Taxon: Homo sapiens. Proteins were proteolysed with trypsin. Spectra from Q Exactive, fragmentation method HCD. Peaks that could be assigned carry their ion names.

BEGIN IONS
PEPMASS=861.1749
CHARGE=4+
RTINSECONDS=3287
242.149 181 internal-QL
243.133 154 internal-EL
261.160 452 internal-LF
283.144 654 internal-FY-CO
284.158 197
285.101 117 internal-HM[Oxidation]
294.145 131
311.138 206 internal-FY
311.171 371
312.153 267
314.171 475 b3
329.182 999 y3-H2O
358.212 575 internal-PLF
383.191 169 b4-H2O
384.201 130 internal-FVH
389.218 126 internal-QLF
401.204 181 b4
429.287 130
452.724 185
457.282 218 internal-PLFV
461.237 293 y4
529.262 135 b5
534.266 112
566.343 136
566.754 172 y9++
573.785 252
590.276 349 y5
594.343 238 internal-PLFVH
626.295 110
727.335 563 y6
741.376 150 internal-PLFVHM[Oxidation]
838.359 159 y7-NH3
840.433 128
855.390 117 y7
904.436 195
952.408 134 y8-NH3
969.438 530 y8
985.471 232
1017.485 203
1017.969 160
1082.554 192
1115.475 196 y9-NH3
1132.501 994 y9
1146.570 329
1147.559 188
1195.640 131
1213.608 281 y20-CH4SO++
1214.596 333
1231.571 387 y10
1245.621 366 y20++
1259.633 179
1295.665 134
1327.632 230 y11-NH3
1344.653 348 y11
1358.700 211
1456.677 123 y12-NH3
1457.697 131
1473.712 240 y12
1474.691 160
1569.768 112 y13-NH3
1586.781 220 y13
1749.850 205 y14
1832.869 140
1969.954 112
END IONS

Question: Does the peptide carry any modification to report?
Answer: Reportable modification: yes; oxidation on M14.

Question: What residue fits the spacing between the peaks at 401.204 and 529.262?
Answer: A residue mass of 128.059, that of glutamine (Q), matches the observed gap of 128.058.

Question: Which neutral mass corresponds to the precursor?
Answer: The neutral mass is 3440.670 Da, from (m/z − 1.00728) × 4.

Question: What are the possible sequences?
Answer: AELSQLFYPLFVHM[Oxidation]YLELVYNQHENEAK
Confidence: 0.99

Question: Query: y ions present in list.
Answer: y4, y5, y6, y7, y8, y9, y10, y11, y12, y13, y14 and y20.

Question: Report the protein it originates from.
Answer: Transcription initiation factor TFIID subunit 5 (TAF5, Q15542), residues 234 to 261.